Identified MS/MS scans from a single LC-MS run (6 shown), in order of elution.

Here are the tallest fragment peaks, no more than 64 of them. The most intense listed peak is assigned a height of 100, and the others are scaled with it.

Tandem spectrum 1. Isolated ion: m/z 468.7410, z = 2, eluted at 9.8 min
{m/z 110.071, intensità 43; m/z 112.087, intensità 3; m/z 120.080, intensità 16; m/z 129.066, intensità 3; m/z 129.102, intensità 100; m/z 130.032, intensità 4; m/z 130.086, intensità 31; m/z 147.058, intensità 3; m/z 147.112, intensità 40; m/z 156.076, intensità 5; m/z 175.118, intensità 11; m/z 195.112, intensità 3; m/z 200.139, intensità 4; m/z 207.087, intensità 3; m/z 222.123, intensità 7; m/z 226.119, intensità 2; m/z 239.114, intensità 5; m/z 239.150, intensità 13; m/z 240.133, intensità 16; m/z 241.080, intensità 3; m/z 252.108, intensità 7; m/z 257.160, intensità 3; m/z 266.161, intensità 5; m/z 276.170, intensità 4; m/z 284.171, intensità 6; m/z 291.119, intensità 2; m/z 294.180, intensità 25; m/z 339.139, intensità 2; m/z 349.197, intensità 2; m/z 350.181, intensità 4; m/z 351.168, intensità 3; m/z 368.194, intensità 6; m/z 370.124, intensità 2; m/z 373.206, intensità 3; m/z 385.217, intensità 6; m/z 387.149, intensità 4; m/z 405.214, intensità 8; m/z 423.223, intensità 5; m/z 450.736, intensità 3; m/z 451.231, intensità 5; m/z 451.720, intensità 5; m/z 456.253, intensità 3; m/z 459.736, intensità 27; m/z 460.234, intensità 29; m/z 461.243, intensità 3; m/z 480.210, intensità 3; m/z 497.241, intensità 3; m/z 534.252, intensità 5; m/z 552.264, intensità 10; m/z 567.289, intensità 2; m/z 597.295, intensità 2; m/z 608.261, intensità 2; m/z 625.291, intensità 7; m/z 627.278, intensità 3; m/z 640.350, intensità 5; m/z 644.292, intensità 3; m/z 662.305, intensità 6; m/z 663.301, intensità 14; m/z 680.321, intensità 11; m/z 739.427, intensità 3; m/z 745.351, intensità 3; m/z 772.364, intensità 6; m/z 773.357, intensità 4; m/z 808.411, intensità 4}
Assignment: QKQEEFK
Chance of being right: 99%
Also possible: none found
Peaks accounted for: 120.080 [immonium F]; 129.102 [y1-H2O]; 130.086 [y1-NH3]; 147.112 [y1]; 239.150 [b2-H2O]; 240.133 [b2-NH3]; 257.160 [b2]; 276.170 [y2-H2O]; 294.180 [y2]; 368.194 [b3-NH3]; 385.217 [b3]; 387.149 [int(QEE)]; 405.214 [y3-H2O]; 423.223 [y3]; 459.736 [precursor-H2O(2+)]; 460.234 [precursor-H2O(2+) iso1]; 534.252 [y4-H2O]; 552.264 [y4]; 625.291 [b5-H2O]; 662.305 [y5-H2O]; 663.301 [y5-NH3]; 680.321 [y5]; 772.364 [b6-H2O]; 808.411 [y6]

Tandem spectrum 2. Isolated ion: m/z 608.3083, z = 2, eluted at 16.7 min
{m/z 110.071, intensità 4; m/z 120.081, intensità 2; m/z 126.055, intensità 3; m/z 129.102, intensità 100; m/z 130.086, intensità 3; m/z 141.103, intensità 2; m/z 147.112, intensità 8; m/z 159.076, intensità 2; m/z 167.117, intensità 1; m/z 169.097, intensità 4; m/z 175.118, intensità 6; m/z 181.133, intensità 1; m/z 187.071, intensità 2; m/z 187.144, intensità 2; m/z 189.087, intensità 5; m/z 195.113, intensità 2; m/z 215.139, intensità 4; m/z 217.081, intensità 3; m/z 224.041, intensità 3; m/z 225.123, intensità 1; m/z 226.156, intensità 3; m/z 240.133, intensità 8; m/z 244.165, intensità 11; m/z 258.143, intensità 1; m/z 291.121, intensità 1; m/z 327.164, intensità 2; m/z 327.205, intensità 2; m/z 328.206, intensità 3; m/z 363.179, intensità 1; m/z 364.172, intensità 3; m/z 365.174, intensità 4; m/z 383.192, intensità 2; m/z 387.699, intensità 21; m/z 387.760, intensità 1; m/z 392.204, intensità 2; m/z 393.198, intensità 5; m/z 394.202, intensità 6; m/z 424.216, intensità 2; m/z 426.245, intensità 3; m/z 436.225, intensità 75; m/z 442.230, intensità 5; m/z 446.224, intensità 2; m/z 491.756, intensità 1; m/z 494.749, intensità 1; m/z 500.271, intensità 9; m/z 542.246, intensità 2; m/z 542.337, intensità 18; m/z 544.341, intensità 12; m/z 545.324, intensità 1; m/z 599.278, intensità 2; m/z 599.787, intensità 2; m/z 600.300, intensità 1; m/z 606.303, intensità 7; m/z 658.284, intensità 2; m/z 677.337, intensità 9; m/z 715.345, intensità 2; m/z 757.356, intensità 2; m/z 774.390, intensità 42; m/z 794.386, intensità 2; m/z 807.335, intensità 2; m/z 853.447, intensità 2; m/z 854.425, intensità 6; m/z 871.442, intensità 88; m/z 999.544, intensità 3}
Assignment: SEKPPAGSIC[+71.0371]R
Chance of being right: 90%
Also possible: none found
Peaks accounted for: 141.103 [int(PA-CO)]; 167.117 [int(PP-CO)]; 169.097 [int(PA)]; 175.118 [y1]; 189.087 [a2]; 195.113 [int(PP)]; 217.081 [b2]; 226.156 [int(KP)]; 240.133 [int(EK-H2O)]; 258.143 [int(EK)]; 327.164 [b3-H2O]; 387.699 [y7(2+)]; 424.216 [b4-H2O]; 436.225 [y8(2+)]; 442.230 [b4]; 491.756 [y9-NH3(2+)]; 500.271 [y9(2+)]; 606.303 [y5]; 677.337 [y6]; 774.390 [y7]; 871.442 [y8]; 999.544 [y9]

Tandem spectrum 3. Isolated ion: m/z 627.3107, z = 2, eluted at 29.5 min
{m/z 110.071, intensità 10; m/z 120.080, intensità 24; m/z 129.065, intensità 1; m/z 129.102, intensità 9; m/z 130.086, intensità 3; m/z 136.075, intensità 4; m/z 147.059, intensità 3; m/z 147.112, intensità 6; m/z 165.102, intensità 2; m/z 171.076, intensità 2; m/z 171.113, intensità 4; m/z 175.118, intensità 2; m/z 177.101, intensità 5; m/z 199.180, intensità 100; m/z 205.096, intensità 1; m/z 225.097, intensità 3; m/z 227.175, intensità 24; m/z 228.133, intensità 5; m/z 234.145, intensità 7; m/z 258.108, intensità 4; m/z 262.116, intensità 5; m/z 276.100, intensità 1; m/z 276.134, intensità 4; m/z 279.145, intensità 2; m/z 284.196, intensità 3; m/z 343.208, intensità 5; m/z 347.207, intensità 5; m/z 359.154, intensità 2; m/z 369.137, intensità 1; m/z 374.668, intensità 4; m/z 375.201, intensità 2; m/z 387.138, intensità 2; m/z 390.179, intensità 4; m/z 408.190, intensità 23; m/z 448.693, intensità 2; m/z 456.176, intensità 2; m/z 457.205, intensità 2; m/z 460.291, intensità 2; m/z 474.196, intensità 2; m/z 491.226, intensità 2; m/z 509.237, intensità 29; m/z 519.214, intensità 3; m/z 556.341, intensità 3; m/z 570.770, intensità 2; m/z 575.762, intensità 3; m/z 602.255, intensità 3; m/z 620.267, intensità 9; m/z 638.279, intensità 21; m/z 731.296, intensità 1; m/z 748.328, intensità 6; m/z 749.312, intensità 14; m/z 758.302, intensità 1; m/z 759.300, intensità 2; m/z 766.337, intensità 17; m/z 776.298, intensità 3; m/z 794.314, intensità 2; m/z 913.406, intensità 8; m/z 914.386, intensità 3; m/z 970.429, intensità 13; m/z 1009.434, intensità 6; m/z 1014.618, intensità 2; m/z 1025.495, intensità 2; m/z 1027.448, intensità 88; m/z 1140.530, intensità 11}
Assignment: LLGGFQETC[+71.0371]SK
Chance of being right: 90%
Also possible: none found
Peaks accounted for: 120.080 [immonium F]; 129.102 [y1-H2O]; 130.086 [y1-NH3]; 147.112 [y1]; 171.113 [int(LG)]; 177.101 [int(GF-CO)]; 199.180 [a2]; 205.096 [int(GF)]; 227.175 [b2]; 228.133 [int(LGG)]; 234.145 [y2]; 258.108 [int(QE)]; 262.116 [int(GGF)]; 276.100 [int(TC[+71.0371])]; 276.134 [int(FQ)]; 284.196 [b3]; 359.154 [int(QET)]; 374.668 [y6-H2O(2+)]; 375.201 [int(LGGF)]; 390.179 [y3-H2O]; 408.190 [y3]; 448.693 [y7-NH3(2+)]; 457.205 [y7(2+)]; 491.226 [y4-H2O]; 509.237 [y4]; 570.770 [y10(2+)]; 620.267 [y5-H2O]; 638.279 [y5]; 748.328 [y6-H2O]; 749.312 [y6-NH3]; 766.337 [y6]; 913.406 [y7]; 970.429 [y8]; 1009.434 [y9-H2O]; 1027.448 [y9]; 1140.530 [y10]

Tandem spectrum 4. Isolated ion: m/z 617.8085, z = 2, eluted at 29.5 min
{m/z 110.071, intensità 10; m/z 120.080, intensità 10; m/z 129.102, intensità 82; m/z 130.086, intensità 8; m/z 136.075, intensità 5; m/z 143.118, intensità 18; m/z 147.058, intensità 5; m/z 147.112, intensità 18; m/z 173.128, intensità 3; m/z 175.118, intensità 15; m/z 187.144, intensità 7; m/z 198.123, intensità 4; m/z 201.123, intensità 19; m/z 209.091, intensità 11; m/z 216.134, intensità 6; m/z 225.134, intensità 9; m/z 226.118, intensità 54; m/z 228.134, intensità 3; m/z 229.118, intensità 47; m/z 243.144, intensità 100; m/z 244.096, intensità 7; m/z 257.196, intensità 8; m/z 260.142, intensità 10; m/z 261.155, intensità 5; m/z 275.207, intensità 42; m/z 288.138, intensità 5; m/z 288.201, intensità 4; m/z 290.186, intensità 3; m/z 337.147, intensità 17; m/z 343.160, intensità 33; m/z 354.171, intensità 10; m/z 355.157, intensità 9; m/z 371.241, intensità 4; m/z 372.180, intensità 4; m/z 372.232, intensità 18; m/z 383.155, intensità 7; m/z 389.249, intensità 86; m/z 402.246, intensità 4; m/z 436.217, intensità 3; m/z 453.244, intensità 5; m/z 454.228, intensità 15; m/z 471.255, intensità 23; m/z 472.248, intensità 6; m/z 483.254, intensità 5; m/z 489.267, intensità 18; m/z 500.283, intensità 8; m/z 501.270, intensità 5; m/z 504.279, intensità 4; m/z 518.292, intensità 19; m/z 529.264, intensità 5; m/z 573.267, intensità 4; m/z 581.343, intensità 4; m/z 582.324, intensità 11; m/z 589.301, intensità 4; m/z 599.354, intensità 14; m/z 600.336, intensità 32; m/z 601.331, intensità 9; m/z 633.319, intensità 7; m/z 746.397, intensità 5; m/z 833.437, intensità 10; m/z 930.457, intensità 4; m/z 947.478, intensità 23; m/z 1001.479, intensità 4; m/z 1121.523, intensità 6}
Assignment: LC[+71.0371]NSLEESIR
Chance of being right: 90%
Also possible: none found
Peaks accounted for: 175.118 [y1]; 260.142 [a2]; 288.138 [b2]; 288.201 [y2]; 504.279 [y4]; 633.319 [y5]; 746.397 [y6]; 833.437 [y7]; 930.457 [y8-NH3]; 947.478 [y8]; 1121.523 [y9]

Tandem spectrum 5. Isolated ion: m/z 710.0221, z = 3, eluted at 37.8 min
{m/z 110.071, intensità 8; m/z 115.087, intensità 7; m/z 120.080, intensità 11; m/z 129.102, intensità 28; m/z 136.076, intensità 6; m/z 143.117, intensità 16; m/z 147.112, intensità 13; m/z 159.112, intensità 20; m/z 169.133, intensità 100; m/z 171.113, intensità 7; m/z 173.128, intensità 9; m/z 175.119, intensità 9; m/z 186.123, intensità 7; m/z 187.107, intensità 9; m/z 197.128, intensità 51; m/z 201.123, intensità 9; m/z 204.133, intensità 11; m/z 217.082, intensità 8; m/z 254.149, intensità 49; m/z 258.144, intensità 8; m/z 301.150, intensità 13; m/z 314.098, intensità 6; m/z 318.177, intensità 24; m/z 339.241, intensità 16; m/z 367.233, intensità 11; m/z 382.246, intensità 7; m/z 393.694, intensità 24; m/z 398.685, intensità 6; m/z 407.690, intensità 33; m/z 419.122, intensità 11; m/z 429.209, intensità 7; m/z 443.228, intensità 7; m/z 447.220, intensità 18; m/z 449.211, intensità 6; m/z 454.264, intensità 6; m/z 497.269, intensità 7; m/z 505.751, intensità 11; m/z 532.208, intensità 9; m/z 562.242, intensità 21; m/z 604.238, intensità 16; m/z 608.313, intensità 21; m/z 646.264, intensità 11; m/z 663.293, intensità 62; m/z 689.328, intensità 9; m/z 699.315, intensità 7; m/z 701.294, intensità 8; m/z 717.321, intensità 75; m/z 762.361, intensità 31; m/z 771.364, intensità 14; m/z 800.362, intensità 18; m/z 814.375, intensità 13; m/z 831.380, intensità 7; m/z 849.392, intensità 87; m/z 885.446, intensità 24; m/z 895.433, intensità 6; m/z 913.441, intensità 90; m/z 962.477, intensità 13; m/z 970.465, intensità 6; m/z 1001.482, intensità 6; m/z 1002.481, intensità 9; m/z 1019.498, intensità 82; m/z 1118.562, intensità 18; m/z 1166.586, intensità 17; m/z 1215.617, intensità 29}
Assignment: GKDC[+71.0371]EIPVPVGISVTDENGK
Chance of being right: 90%
Also possible: none found
Peaks accounted for: 129.102 [y1-H2O]; 143.117 [int(GI-CO)]; 147.112 [y1]; 169.133 [int(PV-CO)]; 171.113 [int(GI)]; 173.128 [int(IS-CO)]; 186.123 [b2]; 187.107 [y2-NH3]; 197.128 [int(PV)]; 201.123 [int(IS)]; 204.133 [y2]; 217.082 [int(TD)]; 254.149 [int(PVG)]; 258.144 [int(GIS)]; 301.150 [b3]; 318.177 [y3]; 367.233 [int(PVGI)]; 398.685 [b7-H2O(2+)]; 407.690 [b7(2+)]; 419.122 [int(DC[+71.0371]E)]; 429.209 [y4-H2O]; 447.220 [y4]; 454.264 [int(PVGIS)]; 505.751 [b9(2+)]; 532.208 [int(DC[+71.0371]EI)]; 562.242 [y5]; 604.238 [b5]; 608.313 [y12(2+)]; 646.264 [y6-NH3]; 663.293 [y6]; 689.328 [a6]; 699.315 [b6-H2O]; 717.321 [b6]; 762.361 [y7]; 814.375 [b7]; 831.380 [y8-H2O]; 849.392 [y8]; 885.446 [a8]; 895.433 [b8-H2O]; 913.441 [b8]; 962.477 [y9]; 1001.482 [y10-H2O]; 1019.498 [y10]; 1118.562 [y11]; 1166.586 [b11]; 1215.617 [y12]

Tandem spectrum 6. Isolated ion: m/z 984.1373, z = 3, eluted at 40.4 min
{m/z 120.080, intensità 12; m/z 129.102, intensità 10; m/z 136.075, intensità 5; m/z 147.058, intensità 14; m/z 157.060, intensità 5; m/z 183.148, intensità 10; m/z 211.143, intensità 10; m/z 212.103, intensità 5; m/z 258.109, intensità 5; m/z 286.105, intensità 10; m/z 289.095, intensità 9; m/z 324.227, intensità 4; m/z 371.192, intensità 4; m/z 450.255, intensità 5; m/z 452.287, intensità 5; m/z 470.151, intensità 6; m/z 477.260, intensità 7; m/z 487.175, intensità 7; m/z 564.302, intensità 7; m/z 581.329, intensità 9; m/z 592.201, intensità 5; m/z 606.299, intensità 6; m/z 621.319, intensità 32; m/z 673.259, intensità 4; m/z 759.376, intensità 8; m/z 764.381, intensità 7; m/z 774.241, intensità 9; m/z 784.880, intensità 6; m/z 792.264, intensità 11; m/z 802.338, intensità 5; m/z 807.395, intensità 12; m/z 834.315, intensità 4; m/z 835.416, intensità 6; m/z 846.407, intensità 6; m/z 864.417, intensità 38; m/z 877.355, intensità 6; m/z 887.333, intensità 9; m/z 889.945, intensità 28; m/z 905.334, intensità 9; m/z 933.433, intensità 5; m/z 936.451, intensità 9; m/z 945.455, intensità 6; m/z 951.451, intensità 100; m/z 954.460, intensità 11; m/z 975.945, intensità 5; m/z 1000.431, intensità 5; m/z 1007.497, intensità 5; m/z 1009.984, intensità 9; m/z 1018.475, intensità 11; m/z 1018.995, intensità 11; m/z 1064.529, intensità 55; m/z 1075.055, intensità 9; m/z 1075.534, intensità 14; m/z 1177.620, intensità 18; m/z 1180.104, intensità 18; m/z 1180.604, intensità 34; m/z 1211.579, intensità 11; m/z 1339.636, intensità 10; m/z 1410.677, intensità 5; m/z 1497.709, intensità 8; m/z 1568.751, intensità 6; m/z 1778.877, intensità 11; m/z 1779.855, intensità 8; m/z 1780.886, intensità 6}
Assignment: SSEC[+71.0371]NPLLQEPIASAQFGATAGTEC[+71.0371]RK
Chance of being right: 90%
Also possible: none found
Peaks accounted for: 120.080 [immonium F]; 129.102 [y1-H2O]; 157.060 [b2-H2O]; 286.105 [b3-H2O]; 324.227 [int(PLL)]; 371.192 [int(LQE)]; 452.287 [int(PLLQ)]; 477.260 [y3]; 581.329 [int(PLLQE)]; 592.201 [b5]; 606.299 [y4]; 764.381 [y6]; 784.880 [y15(2+)]; 802.338 [b7]; 835.416 [y7]; 889.945 [y17(2+)]; 936.451 [y8]; 945.455 [y18-H2O(2+)]; 954.460 [y18(2+)]; 1007.497 [y9]; 1009.984 [y19-NH3(2+)]; 1064.529 [y10]; 1075.055 [y20(2+)]; 1180.104 [y22(2+)]; 1180.604 [y22(2+) iso1]; 1211.579 [y11]; 1339.636 [y12]; 1410.677 [y13]; 1497.709 [y14]; 1568.751 [y15]; 1778.877 [y17]

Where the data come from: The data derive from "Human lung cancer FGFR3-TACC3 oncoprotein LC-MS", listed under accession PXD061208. Organism of origin: Homo sapiens. The study looks for interaction partners that may mediate oncogenesis driven by the FGFR3-TACC3 fusion in lung cancer. FLAG immunoprecipitates from A549 cells expressing FGFR3 or one of two FGFR3-TACC3 fusion variants (FTS, FTL) were analysed by label-free quantitative proteomics. RIPA lysis, anti-FLAG M2 bead immunoprecipitation, FASP trypsin digestion; nanoLC (C18, 60 min gradient) on Orbitrap Exploris 480 with FAIMS (-40/-60 V), DDA HCD, label-free. Digestion of the proteins employed trypsin. Data were collected with HCD fragmentation on Orbitrap Exploris 480.